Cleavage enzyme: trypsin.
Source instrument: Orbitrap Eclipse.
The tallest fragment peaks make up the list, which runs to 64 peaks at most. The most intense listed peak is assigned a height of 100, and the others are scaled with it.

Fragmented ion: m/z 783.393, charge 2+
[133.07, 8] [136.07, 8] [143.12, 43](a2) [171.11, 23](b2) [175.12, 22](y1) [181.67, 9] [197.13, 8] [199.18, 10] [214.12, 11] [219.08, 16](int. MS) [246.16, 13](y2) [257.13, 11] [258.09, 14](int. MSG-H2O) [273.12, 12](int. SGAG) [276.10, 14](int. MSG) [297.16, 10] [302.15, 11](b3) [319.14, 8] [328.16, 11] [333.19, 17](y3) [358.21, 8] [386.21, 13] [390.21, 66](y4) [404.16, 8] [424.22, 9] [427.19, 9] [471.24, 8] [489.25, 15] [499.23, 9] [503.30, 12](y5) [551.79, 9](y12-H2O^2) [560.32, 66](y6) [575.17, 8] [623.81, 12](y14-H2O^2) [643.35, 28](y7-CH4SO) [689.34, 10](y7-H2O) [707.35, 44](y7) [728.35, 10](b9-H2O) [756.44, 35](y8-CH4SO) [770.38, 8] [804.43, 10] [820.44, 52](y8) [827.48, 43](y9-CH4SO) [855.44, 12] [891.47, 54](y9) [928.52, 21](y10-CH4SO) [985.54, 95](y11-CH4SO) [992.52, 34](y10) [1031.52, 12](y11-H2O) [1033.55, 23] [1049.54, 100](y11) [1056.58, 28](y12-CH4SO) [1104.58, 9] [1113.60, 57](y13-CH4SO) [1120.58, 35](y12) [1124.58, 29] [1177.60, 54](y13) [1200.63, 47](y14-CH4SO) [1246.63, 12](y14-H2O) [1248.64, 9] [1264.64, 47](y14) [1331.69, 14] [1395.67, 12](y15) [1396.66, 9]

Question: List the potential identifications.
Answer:
  GIMSGAGTALM[+15.9949]GIGSAR: 0.99

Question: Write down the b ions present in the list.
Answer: b2 and b3.